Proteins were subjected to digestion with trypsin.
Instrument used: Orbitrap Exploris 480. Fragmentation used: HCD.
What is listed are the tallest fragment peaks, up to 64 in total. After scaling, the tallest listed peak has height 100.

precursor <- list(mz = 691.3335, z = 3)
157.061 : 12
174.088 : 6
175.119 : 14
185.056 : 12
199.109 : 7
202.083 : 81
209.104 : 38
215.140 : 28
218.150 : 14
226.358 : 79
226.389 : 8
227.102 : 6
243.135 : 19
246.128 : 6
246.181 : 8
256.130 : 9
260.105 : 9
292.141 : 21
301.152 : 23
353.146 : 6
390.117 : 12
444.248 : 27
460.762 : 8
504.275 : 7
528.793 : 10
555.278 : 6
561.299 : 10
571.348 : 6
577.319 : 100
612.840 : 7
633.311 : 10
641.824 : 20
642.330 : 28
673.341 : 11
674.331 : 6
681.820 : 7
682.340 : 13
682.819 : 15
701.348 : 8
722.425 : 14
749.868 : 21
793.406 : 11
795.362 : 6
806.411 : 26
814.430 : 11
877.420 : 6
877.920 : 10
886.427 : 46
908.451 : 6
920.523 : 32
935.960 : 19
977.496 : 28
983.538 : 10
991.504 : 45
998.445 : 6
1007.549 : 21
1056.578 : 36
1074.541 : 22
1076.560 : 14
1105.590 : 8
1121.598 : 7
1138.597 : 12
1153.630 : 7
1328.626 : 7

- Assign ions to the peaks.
  - 218.150: y2
- 444.248: y4
- 701.348: y6
- 814.430: y7
- 977.496: y8
- 1076.560: y9
- 749.868: y13(2+)
- 806.411: y14(2+)
- 886.427: y15(2+)
- 935.960: y16(2+)
- 202.083: b2
- 301.152: b3
- 555.278: y5-17
- 877.420: y15-18(2+)
- 877.920: y15-17(2+)
- 185.056: b2-17
- 174.088: a2

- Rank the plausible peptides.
  1. SNVC[Carbamidomethyl]INGNHVYLEQPEAK | 99%

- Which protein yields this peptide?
  Rab11 family-interacting protein 1 (RAB11FIP1, Q6WKZ4), residues 315 to 332.

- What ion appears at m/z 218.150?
  The peak at m/z 218.150 comes from y2, that is, the last 2 residues (AK), charge 1+.

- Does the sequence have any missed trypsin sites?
  There are none.

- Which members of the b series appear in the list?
  b2 and b3.